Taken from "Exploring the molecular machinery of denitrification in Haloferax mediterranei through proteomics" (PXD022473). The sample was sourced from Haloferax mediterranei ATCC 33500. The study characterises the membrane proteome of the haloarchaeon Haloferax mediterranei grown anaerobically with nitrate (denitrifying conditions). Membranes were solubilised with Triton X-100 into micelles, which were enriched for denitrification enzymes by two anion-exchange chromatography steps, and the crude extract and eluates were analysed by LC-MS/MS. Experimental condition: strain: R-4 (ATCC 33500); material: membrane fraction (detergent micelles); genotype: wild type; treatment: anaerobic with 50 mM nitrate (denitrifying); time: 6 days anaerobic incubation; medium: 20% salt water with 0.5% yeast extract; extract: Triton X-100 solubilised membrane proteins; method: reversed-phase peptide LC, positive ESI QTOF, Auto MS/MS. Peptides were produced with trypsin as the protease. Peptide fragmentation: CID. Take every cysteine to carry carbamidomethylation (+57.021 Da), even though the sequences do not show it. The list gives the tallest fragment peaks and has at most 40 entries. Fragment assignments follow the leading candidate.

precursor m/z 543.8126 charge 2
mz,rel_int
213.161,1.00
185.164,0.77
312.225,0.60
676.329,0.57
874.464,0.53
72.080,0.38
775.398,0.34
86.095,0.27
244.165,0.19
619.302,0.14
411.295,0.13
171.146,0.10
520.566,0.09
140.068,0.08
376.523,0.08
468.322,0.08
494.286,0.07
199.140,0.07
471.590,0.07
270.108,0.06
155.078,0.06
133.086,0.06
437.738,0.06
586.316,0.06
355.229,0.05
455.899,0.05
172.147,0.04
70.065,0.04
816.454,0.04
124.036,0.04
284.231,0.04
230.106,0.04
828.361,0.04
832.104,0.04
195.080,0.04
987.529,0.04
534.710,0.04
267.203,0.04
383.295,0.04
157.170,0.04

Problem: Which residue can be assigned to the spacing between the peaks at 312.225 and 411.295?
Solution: Here the gap is 99.070, a match for valine (V) with its residue mass of 99.068.

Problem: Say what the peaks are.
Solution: 244.165 = y2 +PK | 619.302 = y5 +PDY | 676.329 = y6 +G | 775.398 = y7 +V | 874.464 = y8 +V | 437.738 = y8²⁺ | 494.286 = y9²⁺ +L | 213.161 = b2 +VL | 312.225 = b3 +V | 411.295 = b4 +V | 468.322 = b5 +G | 185.164 = a2 | 284.231 = a3 | 270.108 = int GPD | 70.065 = imm. P | 72.080 = imm. V | 86.095 = imm. L/I

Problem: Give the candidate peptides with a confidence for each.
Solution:
- VLVVGPDYPK (99%)

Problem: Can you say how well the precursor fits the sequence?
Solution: Theoretical m/z 543.8133; mass error -1.3 ppm.

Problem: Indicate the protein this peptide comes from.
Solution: Methyltransferase domain-containing protein (menG, I3R1C4), residues 142 to 151.

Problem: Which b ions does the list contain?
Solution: b2, b3, b4 and b5.

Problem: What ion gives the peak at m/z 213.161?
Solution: The peak at m/z 213.161 belongs to b2, i.e. the first 2 residues (VL), charge 1+.